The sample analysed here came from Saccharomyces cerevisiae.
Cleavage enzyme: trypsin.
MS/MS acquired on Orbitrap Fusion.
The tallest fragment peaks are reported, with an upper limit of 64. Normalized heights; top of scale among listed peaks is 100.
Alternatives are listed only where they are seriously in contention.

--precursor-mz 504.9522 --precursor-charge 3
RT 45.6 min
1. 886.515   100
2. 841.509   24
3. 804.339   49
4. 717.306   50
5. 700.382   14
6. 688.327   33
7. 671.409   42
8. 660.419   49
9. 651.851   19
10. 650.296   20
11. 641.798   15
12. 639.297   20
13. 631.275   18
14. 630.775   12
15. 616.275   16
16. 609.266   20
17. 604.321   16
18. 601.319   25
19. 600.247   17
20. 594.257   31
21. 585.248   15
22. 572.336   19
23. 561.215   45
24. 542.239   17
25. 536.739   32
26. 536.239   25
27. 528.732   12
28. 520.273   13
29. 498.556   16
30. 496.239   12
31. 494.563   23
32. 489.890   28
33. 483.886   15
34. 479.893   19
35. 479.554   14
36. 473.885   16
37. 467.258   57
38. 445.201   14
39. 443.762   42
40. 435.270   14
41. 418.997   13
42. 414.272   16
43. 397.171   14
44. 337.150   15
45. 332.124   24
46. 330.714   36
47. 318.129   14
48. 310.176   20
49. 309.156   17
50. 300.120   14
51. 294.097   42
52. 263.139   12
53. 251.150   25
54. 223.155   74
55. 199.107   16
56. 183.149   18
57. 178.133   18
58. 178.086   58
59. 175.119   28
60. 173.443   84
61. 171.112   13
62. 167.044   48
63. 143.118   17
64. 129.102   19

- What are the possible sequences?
  LPTESVPEPKLFR
Chance of being right: 99%

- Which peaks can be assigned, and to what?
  {"y(1)": 175.12, "a(2)": 183.15, "y(5)^2": 330.71, "y(3)": 435.27, "y(7)^2": 443.76, "y(12)^3": 467.26, "y(11)^2": 651.85, "y(5)": 660.42, "y(12)^2": 700.38, "y(7)": 886.52}